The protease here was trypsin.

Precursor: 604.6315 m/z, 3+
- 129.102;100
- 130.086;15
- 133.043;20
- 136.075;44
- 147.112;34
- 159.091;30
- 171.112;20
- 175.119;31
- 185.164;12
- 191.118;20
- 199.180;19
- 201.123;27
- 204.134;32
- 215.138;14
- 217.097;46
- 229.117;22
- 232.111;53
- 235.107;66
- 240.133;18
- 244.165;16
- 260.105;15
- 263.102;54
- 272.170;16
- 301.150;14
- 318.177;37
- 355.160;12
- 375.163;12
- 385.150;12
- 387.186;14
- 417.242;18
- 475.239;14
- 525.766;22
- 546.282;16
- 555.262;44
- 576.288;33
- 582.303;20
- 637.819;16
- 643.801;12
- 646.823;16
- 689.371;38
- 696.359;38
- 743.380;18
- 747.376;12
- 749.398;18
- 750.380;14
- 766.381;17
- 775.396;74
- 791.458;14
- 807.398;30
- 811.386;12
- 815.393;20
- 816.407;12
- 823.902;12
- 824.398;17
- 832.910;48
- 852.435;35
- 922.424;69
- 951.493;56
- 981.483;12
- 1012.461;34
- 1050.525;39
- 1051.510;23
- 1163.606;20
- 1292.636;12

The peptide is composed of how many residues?
17 amino acid residues.

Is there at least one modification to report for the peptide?
No, nothing to report.

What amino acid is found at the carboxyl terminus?
K = lysine.

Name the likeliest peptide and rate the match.
1) FDGTVELKDGGFEVNGK - near certain

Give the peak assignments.
y1 = 147.112; y2 = 204.134; y3 = 318.177; y4 = 417.242; y5 = 546.282; y7 = 750.380; y8 = 807.398; y9 = 922.424; y10 = 1050.525; y10²⁺ = 525.766; y11 = 1163.606; y11²⁺ = 582.303; y12 = 1292.636; y12²⁺ = 646.823; y13²⁺ = 696.359; y15²⁺ = 775.396; y16²⁺ = 832.910; b2 = 263.102; y1-H2O = 129.102; y1-NH3 = 130.086; y3-NH3 = 301.150; y12-H2O²⁺ = 637.819; y15-H2O²⁺ = 766.381; y16-H2O²⁺ = 823.902; a2 = 235.107; int(TV) = 201.123; int(VE) = 229.117; int(GTVE) = 387.186; y16-H2O²⁺+i = 824.398

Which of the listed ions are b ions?
b2.

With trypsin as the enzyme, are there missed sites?
Missed sites: 1, after K8.

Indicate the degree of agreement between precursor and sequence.
Against the calculated m/z of 604.6319, the error is -0.6 ppm.

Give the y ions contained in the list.
y1, y2, y3, y4, y5, y7, y8, y9, y10, y11, y12, y13, y15 and y16.